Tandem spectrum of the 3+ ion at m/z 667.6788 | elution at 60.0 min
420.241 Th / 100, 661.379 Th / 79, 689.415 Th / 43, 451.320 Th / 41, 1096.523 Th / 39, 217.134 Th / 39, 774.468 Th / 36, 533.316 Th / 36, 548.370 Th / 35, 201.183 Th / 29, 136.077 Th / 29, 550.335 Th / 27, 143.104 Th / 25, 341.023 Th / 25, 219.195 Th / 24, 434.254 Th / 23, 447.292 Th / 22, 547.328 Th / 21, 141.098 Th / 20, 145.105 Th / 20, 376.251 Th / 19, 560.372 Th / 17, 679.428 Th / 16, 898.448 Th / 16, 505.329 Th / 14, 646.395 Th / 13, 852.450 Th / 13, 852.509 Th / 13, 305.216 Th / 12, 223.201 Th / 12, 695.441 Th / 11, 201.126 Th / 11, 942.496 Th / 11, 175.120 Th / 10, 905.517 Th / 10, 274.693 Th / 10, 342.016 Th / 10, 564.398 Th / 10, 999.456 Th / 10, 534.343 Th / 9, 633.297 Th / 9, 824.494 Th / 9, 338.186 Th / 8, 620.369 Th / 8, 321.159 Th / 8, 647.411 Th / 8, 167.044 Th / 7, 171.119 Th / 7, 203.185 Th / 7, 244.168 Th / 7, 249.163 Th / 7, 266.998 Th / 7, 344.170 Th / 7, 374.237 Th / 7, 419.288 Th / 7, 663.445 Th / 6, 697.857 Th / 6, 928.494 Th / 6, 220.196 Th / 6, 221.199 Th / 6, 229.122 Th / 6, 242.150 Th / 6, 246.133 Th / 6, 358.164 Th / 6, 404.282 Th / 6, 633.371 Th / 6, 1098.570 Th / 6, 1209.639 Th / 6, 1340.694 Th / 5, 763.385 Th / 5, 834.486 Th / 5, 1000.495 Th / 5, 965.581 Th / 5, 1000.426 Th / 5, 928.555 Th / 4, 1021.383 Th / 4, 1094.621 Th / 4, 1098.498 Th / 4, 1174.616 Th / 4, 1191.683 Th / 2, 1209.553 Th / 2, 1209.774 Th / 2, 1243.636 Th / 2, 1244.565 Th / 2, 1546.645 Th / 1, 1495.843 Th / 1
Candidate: [iTRAQ8plex]-DLQPFPTC[Methylthio]QALVYR (98%)
PTMs: an iTRAQ 8-plex tag on the N-terminus and methylthio (MMTS) blocking on C8
Theoretical neutral mass: 2000.0166 Da
Source protein: Ribosome biogenesis protein BOP1 (BOP1, Q14137)
Location: 397-410
Protein's organism: Homo sapiens
Stretches of unproven order: P4-F5, T7-A10, L11-V12
Ion assignments: 420.241 b1, 661.379 b3, 1096.523 y9, 533.316 b2, 136.077 Y immonium, 550.335 y4, 505.329 a2, 175.120 y1, 905.517 b5, 999.456 y8, 338.186 y2, 321.159 y2-NH3

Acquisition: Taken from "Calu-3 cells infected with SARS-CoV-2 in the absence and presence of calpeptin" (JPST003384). The sample was obtained from Homo sapiens. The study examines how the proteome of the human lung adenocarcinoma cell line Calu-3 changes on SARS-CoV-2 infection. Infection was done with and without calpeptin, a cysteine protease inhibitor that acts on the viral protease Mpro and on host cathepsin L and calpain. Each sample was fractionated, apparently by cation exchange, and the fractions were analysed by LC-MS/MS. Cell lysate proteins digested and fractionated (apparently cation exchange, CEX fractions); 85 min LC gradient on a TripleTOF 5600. The sample: strain: Calu-3; material: cells. enzyme=trypsin. Instrument | TripleTOF 5600.